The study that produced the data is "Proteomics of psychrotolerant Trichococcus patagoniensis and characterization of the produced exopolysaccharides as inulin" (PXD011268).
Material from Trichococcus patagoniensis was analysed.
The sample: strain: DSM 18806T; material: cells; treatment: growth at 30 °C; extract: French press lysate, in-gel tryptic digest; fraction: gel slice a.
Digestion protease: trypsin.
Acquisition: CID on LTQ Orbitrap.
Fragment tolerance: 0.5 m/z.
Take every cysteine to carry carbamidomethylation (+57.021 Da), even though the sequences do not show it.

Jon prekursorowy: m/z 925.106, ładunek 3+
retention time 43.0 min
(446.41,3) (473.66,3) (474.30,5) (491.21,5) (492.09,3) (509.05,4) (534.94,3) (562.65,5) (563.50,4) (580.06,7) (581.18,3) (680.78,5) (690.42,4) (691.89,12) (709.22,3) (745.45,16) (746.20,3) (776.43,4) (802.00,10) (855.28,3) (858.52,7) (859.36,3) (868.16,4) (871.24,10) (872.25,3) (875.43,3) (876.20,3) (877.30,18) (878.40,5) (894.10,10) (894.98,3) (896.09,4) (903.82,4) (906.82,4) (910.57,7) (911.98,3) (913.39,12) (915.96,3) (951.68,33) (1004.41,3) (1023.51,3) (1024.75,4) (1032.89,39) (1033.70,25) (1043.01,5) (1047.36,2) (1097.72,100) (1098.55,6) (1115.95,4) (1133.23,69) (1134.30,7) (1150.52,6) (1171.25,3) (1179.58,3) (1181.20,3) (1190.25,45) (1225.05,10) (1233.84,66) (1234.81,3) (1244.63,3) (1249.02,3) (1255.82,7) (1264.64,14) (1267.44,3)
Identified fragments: 474.30 [y4]; 690.42 [y6 +TD]; 1004.41 [y9 +TNV]; 745.45 [y13++]; 802.00 [y14++ +I]; 858.52 [y15++ +L]; 894.10 [y16++ +A]; 951.68 [y17++ +D]; 1032.89 [y18++ +Y]; 1097.72 [y19++ +E]; 1133.23 [y20++ +A]; 1190.25 [y21++ +N]; 1233.84 [y22++ +S]; 877.30 [y23+++ +Y]; 509.05 [b5]; 709.22 [b7 +AE]; 1150.52 [b21++]; 1264.64 [b23++ +LD]; 871.24 [y23-H2O+++]; 855.28 [b8-NH3]; 1225.05 [y22-NH3++ or y22-H2O++]
Match: SGYSNAEYDALIEEARTNVTDLDAR [99%]
Modified residues: none
Chemical formula: C116H181N33O46
Calculated mass: 2772.2838 Da
Matched intensity: 70%
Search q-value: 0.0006
From protein: Oligopeptide transport system substrate-binding protein (C8U37_10833, A0A2T5IKW5)
Taxon: Trichococcus patagoniensis
Residues whose order the peaks leave open: S1-G2, E13-R16, T17-V19, T20-D21, L22-D23, A24-R25